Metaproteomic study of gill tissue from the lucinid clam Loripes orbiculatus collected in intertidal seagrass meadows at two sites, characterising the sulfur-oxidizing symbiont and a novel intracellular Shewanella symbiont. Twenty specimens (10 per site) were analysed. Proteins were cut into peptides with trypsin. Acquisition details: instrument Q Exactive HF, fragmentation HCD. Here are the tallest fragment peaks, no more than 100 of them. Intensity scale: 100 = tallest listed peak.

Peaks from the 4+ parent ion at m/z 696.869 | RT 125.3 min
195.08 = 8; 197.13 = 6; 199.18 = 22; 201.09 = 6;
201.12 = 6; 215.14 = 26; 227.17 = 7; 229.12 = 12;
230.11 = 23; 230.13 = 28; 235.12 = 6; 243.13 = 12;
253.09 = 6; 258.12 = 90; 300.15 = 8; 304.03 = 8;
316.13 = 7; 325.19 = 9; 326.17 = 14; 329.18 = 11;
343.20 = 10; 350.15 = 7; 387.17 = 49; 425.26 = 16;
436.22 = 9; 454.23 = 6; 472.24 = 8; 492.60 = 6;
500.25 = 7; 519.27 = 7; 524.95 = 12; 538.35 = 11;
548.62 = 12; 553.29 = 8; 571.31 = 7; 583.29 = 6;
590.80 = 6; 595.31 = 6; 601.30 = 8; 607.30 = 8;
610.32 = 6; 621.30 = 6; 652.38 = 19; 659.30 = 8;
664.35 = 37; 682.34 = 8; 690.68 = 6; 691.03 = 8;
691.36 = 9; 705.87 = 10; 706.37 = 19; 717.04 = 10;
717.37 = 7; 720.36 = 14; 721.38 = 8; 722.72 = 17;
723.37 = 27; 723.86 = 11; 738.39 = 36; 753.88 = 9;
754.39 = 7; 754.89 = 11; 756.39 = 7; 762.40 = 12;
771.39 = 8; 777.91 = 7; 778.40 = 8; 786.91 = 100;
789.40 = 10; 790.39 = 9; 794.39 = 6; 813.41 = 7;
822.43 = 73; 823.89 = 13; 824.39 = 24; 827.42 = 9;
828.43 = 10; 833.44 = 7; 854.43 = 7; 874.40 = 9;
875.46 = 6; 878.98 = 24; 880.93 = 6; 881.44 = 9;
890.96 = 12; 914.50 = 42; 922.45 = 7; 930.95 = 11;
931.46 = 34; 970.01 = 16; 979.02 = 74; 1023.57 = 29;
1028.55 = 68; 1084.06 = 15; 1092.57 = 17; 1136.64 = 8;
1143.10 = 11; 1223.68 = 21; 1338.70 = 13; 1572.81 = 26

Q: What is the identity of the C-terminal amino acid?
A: Arginine (R)

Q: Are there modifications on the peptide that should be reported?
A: No modifications to list.

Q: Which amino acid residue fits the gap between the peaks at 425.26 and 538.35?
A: The gap amounts to 113.09; the matching residue is leucine or isoleucine (L/I) at residue mass 113.08.

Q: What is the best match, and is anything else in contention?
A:
* AWELTQVEAIAPHDSLGSNLNLHLR (0.99)

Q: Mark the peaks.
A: 425.26 = y_3, 538.35 = y_4, 652.38 = y_5, 1023.57 = y_9, 1136.64 = y_10, 1223.68 = y_11, 1338.70 = y_12, 738.39 = y_13^2+, 492.60 = y_13^3+, 1572.81 = y_14, 786.91 = y_14^2+, 524.95 = y_14^3+, 822.43 = y_15^2+, 548.62 = y_15^3+, 878.98 = y_16^2+, 914.50 = y_17^2+, 979.02 = y_18^2+, 1028.55 = y_19^2+, 1092.57 = y_20^2+, 1143.10 = y_21^2+, 762.40 = y_21^3+, 258.12 = b_2, 387.17 = b_3, 500.25 = b_4, 601.30 = b_5, 828.43 = b_7, 723.86 = b_13^2+, 881.44 = b_16^2+, 777.91 = y_14-H2O^2+, 778.40 = y_14-NH3^2+, 970.01 = y_18-H2O^2+, 1084.06 = y_20-NH3^2+, 583.29 = b_5-H2O, 230.13 = a_2, 197.13 = internal-LT-H2O, 201.09 = internal-EA, 201.12 = internal-SL, 215.14 = internal-LT, 229.12 = internal-VE, 230.11 = internal-TQ, 235.12 = internal-PH, 243.13 = internal-EL, 253.09 = internal-HD, 300.15 = internal-VEA, 316.13 = internal-WE, 325.19 = internal-LTQ-H2O, 329.18 = internal-TQV, 343.20 = internal-LTQ, 350.15 = internal-PHD, 472.24 = internal-ELTQ